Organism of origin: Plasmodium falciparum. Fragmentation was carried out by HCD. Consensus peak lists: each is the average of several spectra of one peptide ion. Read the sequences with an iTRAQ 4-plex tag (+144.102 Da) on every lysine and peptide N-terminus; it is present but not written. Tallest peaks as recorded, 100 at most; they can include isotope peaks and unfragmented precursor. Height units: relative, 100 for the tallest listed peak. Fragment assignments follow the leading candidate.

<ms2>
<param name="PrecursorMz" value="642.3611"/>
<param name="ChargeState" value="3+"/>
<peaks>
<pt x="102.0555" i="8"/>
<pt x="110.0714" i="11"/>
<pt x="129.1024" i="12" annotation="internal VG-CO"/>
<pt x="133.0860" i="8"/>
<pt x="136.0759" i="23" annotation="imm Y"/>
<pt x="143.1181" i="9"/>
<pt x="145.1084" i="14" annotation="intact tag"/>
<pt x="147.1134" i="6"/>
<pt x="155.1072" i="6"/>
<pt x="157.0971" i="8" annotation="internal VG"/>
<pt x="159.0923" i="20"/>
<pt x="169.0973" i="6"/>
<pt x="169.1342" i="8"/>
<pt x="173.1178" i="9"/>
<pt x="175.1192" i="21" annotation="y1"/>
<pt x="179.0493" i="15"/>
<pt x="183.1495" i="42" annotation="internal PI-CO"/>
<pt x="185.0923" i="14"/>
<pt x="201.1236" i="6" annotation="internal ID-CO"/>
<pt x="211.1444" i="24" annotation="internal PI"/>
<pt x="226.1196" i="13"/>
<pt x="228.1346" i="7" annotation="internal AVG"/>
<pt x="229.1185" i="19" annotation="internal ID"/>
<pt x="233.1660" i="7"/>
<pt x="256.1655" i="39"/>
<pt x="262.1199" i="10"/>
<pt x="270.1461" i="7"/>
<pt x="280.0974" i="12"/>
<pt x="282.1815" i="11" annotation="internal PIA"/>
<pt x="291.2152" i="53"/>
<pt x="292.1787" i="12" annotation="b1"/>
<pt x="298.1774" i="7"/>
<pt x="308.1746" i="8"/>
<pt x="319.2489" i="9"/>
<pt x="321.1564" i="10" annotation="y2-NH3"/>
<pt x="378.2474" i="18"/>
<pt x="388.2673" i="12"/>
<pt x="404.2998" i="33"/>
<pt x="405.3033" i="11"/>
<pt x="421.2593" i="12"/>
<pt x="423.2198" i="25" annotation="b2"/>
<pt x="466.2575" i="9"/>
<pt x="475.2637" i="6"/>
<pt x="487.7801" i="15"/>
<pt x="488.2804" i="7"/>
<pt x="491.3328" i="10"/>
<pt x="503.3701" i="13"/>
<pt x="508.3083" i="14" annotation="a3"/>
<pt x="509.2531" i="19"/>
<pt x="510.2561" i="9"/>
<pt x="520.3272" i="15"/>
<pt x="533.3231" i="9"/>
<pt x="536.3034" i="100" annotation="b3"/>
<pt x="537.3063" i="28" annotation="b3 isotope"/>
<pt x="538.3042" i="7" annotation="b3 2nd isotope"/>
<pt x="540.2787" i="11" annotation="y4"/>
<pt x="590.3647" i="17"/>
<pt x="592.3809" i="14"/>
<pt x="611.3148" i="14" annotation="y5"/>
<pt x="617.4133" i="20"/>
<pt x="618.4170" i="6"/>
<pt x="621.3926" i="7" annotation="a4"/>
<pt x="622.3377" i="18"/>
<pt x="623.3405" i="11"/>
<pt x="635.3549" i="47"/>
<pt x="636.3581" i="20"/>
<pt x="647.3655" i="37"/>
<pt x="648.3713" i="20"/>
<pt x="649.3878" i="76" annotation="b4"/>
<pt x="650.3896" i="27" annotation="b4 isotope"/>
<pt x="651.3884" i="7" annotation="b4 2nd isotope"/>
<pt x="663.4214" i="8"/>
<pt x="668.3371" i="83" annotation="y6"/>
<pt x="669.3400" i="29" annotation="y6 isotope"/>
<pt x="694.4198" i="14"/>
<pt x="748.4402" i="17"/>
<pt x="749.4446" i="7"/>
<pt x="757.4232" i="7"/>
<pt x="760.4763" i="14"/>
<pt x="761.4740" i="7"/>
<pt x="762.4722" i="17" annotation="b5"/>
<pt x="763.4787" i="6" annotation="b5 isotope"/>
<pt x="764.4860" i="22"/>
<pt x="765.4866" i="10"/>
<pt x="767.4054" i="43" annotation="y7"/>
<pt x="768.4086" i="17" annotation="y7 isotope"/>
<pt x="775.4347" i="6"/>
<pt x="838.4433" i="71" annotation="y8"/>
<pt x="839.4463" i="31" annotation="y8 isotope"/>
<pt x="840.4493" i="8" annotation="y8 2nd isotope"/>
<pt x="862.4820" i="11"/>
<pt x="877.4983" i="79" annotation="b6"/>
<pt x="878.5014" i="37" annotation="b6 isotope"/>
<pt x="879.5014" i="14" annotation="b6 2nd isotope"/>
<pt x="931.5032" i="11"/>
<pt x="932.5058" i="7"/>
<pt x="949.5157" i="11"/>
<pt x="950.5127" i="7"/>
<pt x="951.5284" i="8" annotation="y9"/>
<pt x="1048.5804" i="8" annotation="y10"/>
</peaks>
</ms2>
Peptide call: FMLIIDPIAVGATTYR (99%)
Modified residues: only the fixed ones
Molecular formula: C87[13C]3H145N20[15N]O23S
Calculated monoisotopic mass: 1924.0614 Da
Share of listed intensity explained: 53%
Bonds covered: 13 of 15
Order not shown by the fragments: T13-Y15